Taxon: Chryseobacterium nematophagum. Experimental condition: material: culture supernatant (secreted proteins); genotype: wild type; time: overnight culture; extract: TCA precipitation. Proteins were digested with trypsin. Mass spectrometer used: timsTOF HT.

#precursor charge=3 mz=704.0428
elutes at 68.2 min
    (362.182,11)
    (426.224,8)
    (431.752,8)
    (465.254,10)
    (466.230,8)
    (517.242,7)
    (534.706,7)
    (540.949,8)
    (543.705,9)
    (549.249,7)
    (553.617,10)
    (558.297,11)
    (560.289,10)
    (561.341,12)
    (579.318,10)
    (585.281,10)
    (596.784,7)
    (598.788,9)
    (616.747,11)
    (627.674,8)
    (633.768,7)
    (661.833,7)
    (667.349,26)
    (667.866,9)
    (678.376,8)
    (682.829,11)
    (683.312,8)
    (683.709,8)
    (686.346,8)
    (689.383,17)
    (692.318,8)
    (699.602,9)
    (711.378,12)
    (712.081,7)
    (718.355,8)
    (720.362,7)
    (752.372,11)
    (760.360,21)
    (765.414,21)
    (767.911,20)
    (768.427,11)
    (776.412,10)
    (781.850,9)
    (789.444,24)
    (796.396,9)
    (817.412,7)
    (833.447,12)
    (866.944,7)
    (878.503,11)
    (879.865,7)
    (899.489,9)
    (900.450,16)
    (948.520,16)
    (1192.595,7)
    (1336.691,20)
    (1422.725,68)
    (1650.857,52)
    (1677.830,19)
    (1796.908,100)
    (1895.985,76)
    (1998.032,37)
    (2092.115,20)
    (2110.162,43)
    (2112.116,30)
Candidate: LTVFDISGKNVM(+15.99)TQNVTVK
Probability correct: 0.90
Other contenders: none close
Molecular formula: C92H156N24O30S
Calculated monoisotopic mass: 2109.1140 Da
Mass error: -3.5 ppm
Species: Chryseobacterium nematophagum
Order not fixed by the main ion series: L1-T2, F4-D5, K9-M12, Q14-K19
Peak labels:
558.297,b5-18
579.318,b11-17^2
667.866,y12^2
689.383,b6
711.378,y13^2
767.911,y14^2
776.412,b7
789.444,y7
833.447,b8
1422.725,b13
1796.908,y16
1895.985,y17